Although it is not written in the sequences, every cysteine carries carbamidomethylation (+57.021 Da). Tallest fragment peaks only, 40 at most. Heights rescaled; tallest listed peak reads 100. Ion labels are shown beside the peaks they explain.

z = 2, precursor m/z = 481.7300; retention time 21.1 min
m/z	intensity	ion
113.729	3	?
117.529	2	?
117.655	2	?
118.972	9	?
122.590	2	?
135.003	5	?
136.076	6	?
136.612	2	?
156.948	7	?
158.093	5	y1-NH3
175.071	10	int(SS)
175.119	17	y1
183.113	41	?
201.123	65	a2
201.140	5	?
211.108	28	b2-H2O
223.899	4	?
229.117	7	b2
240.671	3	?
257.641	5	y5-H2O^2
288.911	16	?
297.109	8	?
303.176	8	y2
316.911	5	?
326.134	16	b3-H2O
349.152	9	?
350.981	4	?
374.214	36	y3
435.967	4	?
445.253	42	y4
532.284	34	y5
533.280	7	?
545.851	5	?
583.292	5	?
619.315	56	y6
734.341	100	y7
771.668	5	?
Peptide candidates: {"EVDSSAAQR": "99%"}
Mods: none; Elemental formula: C37H63N13O17; Calculated monoisotopic mass: 961.4465 Da; Precursor error: -1.1 ppm; Protein: Glypican-6 (GPC6, Q9Y625); Taxon: Homo sapiens; Measured neutral mass: 961.445 Da; Order not shown by the fragments: E1-V2

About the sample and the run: The specimen is from Homo sapiens. Enzymatic digestion was performed using trypsin. Fragmentation by HCD.